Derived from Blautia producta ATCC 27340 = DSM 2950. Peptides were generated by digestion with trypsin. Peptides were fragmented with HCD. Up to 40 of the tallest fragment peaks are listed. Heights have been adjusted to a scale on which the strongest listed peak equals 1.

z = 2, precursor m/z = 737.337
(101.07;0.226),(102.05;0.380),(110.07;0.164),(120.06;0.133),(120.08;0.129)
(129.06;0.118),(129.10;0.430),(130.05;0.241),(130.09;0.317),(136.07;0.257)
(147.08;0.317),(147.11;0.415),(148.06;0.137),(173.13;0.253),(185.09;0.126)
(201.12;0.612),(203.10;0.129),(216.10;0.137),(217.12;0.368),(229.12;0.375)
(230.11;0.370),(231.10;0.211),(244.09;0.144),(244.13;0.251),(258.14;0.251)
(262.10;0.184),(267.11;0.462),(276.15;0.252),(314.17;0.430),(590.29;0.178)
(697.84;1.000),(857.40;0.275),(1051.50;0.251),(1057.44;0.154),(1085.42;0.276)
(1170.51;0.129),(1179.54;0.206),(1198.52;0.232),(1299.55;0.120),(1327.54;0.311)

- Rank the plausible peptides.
  MYQFDRDELEK
Certainty: 0.99
Other contenders: n/a

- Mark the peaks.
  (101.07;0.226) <Imm-Q>,(102.05;0.380) <Imm-E>,(110.07;0.164) <?>,(120.06;0.133) <?>,(120.08;0.129) <Imm-F>
(129.06;0.118) <?>,(129.10;0.430) <y1-H2O>,(130.05;0.241) <?>,(130.09;0.317) <y1-NH3>,(136.07;0.257) <Imm-Y>
(147.08;0.317) <?>,(147.11;0.415) <y1>,(148.06;0.137) <?>,(173.13;0.253) <?>,(185.09;0.126) <?>
(201.12;0.612) <?>,(203.10;0.129) <?>,(216.10;0.137) <?>,(217.12;0.368) <?>,(229.12;0.375) <?>
(230.11;0.370) <?>,(231.10;0.211) <?>,(244.09;0.144) <?>,(244.13;0.251) <?>,(258.14;0.251) <y2-H2O>
(262.10;0.184) <?>,(267.11;0.462) <a2>,(276.15;0.252) <y2>,(314.17;0.430) <?>,(590.29;0.178) <y9++>
(697.84;1.000) <?>,(857.40;0.275) <?>,(1051.50;0.251) <y8>,(1057.44;0.154) <?>,(1085.42;0.276) <b8>
(1170.51;0.129) <a9>,(1179.54;0.206) <y9>,(1198.52;0.232) <b9>,(1299.55;0.120) <?>,(1327.54;0.311) <b10>

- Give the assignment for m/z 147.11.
  The ion y1 accounts for m/z 147.11: the last residue (K), charge 1+.